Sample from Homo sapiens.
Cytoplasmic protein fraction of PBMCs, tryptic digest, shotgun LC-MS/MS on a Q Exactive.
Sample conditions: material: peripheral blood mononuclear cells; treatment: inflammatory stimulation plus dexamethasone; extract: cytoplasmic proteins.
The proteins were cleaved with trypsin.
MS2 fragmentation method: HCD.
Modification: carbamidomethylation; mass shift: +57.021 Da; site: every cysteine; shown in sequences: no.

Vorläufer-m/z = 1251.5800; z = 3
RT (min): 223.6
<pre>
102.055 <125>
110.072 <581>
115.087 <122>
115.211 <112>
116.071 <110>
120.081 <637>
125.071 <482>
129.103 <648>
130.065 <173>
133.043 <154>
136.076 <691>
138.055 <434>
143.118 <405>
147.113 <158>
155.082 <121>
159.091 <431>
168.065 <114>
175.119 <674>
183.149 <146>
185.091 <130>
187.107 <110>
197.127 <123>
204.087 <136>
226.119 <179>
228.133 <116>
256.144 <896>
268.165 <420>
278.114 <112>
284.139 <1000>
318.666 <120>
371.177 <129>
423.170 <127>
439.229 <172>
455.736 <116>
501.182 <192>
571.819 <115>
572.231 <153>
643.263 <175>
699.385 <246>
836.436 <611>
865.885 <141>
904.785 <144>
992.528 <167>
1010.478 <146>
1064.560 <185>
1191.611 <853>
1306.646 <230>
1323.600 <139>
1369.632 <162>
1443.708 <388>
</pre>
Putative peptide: GLPWSCSVEDVQNFLSDCTIHDGAAGVHFIYTR as its M+1 isotope
Probability correct: 75%
Could also be: GLPWSCSVEDVQN(deam)FLSDCTIHDGAAGVHFIYTR, 10%; GLPWSCSVEDVQ(deam)NFLSDCTIHDGAAGVHFIYTR, 5%
From protein: Heterogeneous nuclear ribonucleoprotein F (HNRNPF, P52597)
Location: 17-49
Labelled peaks (first sequence):
<pre>
102.055 <125> <imm. E>
110.072 <581> <imm. H>
115.087 <122> <?>
115.211 <112> <?>
116.071 <110> <?>
120.081 <637> <imm. F>
125.071 <482> <?>
129.103 <648> <?>
130.065 <173> <?>
133.043 <154> <imm. C(cam)>
136.076 <691> <imm. Y>
138.055 <434> <?>
143.118 <405> <a2>
147.113 <158> <?>
155.082 <121> <?>
159.091 <431> <imm. W>
168.065 <114> <?>
175.119 <674> <y1>
183.149 <146> <?>
185.091 <130> <?>
187.107 <110> <int(SV)>
197.127 <123> <?>
204.087 <136> <?>
226.119 <179> <?>
228.133 <116> <int(VQ)>
256.144 <896> <int(PW-CO)>
268.165 <420> <b3>
278.114 <112> <?>
284.139 <1000> <int(PW)>
318.666 <120> <?>
371.177 <129> <?>
423.170 <127> <?>
439.229 <172> <y3>
455.736 <116> <?>
501.182 <192> <?>
571.819 <115> <?>
572.231 <153> <?>
643.263 <175> <?>
699.385 <246> <y5>
836.436 <611> <y6>
865.885 <141> <?>
904.785 <144> <?>
992.528 <167> <y8>
1010.478 <146> <y18++>
1064.560 <185> <?>
1191.611 <853> <y11>
1306.646 <230> <y12>
1323.600 <139> <?>
1369.632 <162> <?>
1443.708 <388> <y13>
</pre>